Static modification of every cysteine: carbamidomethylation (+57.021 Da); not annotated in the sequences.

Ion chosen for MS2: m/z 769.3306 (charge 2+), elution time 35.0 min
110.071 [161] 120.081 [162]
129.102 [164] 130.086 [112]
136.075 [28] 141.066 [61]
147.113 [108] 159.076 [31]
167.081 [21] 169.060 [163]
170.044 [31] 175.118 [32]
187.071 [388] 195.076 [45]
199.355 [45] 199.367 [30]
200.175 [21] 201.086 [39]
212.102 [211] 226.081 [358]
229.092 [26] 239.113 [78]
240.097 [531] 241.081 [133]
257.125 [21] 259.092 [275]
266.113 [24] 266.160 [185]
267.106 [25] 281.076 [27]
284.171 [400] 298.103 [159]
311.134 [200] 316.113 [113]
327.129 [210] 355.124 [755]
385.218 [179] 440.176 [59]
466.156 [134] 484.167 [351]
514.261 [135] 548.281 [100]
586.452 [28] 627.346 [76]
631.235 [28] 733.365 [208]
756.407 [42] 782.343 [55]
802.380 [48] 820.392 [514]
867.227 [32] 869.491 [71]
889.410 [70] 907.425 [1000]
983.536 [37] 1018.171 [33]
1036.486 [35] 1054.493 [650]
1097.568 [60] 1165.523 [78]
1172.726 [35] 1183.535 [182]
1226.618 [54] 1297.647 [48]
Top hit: AN[Ammonia-loss]GEEFSSGQYTHK
Estimated confidence: likely, 75%
Alternatives: another sequence or form - long shot, 25%
Precursor neutral mass: 1536.647 Da
Fragment annotation: y(1) +K at 147.113, y(2) +H at 284.171, y(3) +T at 385.218, y(4) +Y at 548.281, y(6) +GQ at 733.365, y(7) +S at 820.392, y(8) +S at 907.425, y(9) +F at 1054.493, y(10) +E at 1183.535, b(2) +AN[Ammonia-loss] at 169.060, b(3) +G at 226.081, b(4) +E at 355.124, b(5) +E at 484.167, b(6) +F at 631.235, y(1)-H2O at 129.102, y(1)-NH3 at 130.086, y(2)-H2O at 266.160, y(7)-H2O at 802.380, y(8)-H2O at 889.410, y(9)-H2O at 1036.486, y(10)-H2O at 1165.523, b(5)-H2O at 466.156, a(2) at 141.066, a(4) at 327.129, internal-GE-CO at 159.076, internal-GE at 187.071, internal-TH at 239.113, internal-EE-H2O at 241.081, internal-EE at 259.092, internal-GEE-H2O at 298.103, internal-GEE at 316.113, Imm-H at 110.071, Imm-F at 120.081, Imm-Y at 136.075

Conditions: The origin of the sample is Schistosoma mansoni. Conditions of this sample: material: esophageal fragment of adult worm; time: adult, 45 days after mouse infection. The digest was prepared with trypsin. The mass spectrometer used for acquisition was Q Exactive HF.